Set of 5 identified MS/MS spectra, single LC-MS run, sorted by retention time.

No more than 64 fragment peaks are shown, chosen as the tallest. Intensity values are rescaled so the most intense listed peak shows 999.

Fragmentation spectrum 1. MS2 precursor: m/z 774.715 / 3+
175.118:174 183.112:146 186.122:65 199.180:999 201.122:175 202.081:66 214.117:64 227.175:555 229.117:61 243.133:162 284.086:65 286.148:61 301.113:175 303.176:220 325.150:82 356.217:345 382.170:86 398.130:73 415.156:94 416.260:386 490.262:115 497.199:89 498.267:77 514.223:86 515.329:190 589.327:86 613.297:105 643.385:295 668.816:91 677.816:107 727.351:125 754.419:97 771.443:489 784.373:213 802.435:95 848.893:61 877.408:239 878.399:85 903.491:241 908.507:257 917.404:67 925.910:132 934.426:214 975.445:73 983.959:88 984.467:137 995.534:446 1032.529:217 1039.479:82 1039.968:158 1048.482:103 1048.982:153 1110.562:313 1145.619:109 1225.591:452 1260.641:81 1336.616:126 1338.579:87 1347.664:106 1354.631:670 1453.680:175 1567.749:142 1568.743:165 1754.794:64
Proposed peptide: IIEVNGENVEDDSHQQVIQR
Posterior probability: 99%
Alternatives: n/a
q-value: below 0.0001 | Protein match: SLC9A3R1 (MEDL_3036, A0A8S3PUB7) | Species: Mytilus edulis | Precursor neutral mass: 2321.123 Da
Assignments: 175.118 is y_1, 186.122 is VN-CO internal, 199.180 is a_2, 201.122 is EV-CO internal, 214.117 is VN internal, 227.175 is b_2, 229.117 is EV internal, 243.133 is IE internal, 286.148 is y_2-NH3, 301.113 is NGE internal, 303.176 is y_2, 356.217 is b_3, 415.156 is NGEN internal, 416.260 is y_3, 498.267 is y_8++, 515.329 is y_4, 613.297 is y_10++, 643.385 is y_5, 668.816 is y_11-H2O++, 677.816 is y_11++, 727.351 is y_12++, 754.419 is y_6-NH3, 771.443 is y_6, 784.373 is y_13++, 848.893 is y_14++, 877.408 is y_15++, 908.507 is y_7, 925.910 is y_16-NH3++, 934.426 is y_16++, 975.445 is y_17-NH3++, 983.959 is y_17++, 984.467 is y_17++ 13C, 995.534 is y_8, 1039.479 is y_18-H2O++, 1039.968 is y_18-NH3++, 1048.482 is y_18++, 1048.982 is y_18++ 13C, 1110.562 is y_9, 1225.591 is y_10, 1336.616 is y_11-H2O, 1354.631 is y_11, 1567.749 is y_13, 1568.743 is y_13 13C

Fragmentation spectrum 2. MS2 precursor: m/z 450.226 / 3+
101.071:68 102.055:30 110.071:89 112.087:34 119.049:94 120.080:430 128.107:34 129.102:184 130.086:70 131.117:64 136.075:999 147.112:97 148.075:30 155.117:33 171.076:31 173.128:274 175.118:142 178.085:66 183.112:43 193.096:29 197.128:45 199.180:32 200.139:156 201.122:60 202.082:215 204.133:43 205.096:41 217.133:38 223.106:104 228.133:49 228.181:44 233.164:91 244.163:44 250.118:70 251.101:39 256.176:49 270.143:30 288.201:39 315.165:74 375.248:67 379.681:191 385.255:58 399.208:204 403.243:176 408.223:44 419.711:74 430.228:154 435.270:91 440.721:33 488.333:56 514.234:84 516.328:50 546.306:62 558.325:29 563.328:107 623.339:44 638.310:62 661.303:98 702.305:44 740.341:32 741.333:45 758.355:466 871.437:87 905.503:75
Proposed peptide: YSNILPFDHSR
Posterior probability: 99%
Alternatives: n/a
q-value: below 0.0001 | Protein match: protein-tyrosine-phosphatase (MEDL_7018, A0A8S3Q5G3) | Species: Mytilus edulis | Precursor neutral mass: 1347.656 Da
Assignments: 110.071 is imm. H, 112.087 is imm. R-NH3, 120.080 is imm. F, 136.075 is imm. Y, 175.118 is y_1, 200.139 is NI-CO internal, 202.082 is SN internal, 223.106 is a_2, 228.133 is NI internal, 251.101 is b_2, 315.165 is SNI internal, 379.681 is y_6++, 399.208 is y_3, 514.234 is y_4, 661.303 is y_5, 740.341 is y_6-H2O, 741.333 is y_6-NH3, 758.355 is y_6, 871.437 is y_7

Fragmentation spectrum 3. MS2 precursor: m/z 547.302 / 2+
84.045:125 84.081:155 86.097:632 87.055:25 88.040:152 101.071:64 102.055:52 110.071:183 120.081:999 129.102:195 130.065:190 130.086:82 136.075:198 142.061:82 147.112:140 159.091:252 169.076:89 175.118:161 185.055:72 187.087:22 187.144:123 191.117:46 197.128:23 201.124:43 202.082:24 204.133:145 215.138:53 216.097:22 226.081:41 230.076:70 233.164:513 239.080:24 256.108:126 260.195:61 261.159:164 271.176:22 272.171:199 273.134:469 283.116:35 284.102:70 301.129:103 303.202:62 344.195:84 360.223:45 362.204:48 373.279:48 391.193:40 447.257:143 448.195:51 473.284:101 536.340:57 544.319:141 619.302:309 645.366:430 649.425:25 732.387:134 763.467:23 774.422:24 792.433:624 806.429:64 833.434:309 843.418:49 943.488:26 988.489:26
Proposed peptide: FLTLGDSGVGK
Posterior probability: 90%
Alternatives: n/a
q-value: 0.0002 | Protein match: RAB27A (MEDL_12951, A0A8S3QU58) | Species: Mytilus edulis | Precursor neutral mass: 1092.589 Da
Assignments: 84.081 is imm. K-NH3, 86.097 is imm. L/I, 88.040 is imm. D, 120.081 is imm. F, 129.102 is y_1-H2O, 130.086 is y_1-NH3, 147.112 is y_1, 187.144 is LT-CO internal, 197.128 is LT-H2O internal, 204.133 is y_2, 215.138 is LT internal, 233.164 is a_2, 261.159 is b_2, 273.134 is y_6-NH3++, 303.202 is y_3, 344.195 is b_3-H2O, 360.223 is y_4, 362.204 is b_3, 447.257 is y_5, 619.302 is y_7, 732.387 is y_8, 833.434 is y_9

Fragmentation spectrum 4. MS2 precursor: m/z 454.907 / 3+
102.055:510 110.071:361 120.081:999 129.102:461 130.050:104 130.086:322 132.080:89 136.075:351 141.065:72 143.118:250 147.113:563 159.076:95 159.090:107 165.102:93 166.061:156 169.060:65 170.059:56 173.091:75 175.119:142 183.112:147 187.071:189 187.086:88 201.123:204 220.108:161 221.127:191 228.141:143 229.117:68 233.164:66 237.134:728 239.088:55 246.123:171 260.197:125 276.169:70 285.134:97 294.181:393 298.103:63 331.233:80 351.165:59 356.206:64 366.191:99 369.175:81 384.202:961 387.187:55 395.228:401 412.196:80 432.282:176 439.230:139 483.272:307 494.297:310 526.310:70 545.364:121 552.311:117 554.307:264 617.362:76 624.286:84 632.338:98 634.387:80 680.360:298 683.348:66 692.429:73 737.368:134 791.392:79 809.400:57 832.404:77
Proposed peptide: VHFVAEGEVTFK
Posterior probability: 99%
Alternatives: n/a
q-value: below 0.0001 | Protein match: HSP90B (MEDL_30224, A0A8S3SEB5) | Species: Mytilus edulis | Precursor neutral mass: 1361.699 Da
Assignments: 102.055 is imm. E, 110.071 is imm. H, 120.081 is imm. F, 129.102 is y_1-H2O, 130.086 is y_1-NH3, 147.113 is y_1, 159.076 is EG-CO internal, 169.060 is EG-H2O internal, 183.112 is VT-H2O internal, 187.071 is EG internal, 201.123 is VT internal, 229.117 is EV internal, 237.134 is b_2, 276.169 is y_2-H2O, 285.134 is HF internal, 294.181 is y_2, 356.206 is a_3, 366.191 is b_3-H2O, 384.202 is b_3, 387.187 is GEVT internal, 395.228 is y_3, 483.272 is b_4, 494.297 is y_4, 526.310 is a_5, 554.307 is b_5, 680.360 is y_6, 683.348 is b_6, 791.392 is y_7-H2O, 809.400 is y_7

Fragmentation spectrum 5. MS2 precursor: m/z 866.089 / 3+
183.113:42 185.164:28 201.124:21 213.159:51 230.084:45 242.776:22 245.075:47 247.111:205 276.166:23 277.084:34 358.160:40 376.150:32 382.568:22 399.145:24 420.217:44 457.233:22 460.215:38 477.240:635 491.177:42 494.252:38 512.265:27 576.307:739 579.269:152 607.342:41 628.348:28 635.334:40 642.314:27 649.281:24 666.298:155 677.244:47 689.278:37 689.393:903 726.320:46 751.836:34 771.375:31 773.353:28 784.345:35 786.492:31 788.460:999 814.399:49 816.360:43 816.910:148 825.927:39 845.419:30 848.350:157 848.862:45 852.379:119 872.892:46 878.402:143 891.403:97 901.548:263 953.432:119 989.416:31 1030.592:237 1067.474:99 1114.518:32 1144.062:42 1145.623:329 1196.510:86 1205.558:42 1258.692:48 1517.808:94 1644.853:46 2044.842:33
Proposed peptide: VM(+15.99)EDADM(+15.99)KKEEIDEIVLVGGSTR
Posterior probability: 99%
Alternatives: n/a
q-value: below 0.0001 | Precursor neutral mass: 2595.245 Da
Assignments: 183.113 is b_2-CH4SO, 185.164 is IV-CO internal, 213.159 is IV internal, 245.075 is ED internal, 247.111 is b_2, 276.166 is y_2, 277.084 is M(+15.99)E internal, 358.160 is EID internal, 376.150 is b_3, 420.217 is y_4, 460.215 is y_5-NH3, 477.240 is y_5, 491.177 is b_4, 576.307 is y_6, 677.244 is b_6, 689.393 is y_7, 726.320 is b_12++, 788.460 is y_8, 848.350 is b_14++, 901.548 is y_9, 1030.592 is y_10, 1145.623 is y_11, 1258.692 is y_12, 1644.853 is y_15

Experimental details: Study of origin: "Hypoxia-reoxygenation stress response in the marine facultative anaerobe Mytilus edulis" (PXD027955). Organism of origin: Mytilus edulis. Sample details: material: digestive gland mitochondria; extract: phosphoprotein enrichment; treatment: hypoxia-reoxygenation (10 min anoxia, 15 min reoxygenation). Digest: trypsin. The peptides were measured on Q Exactive.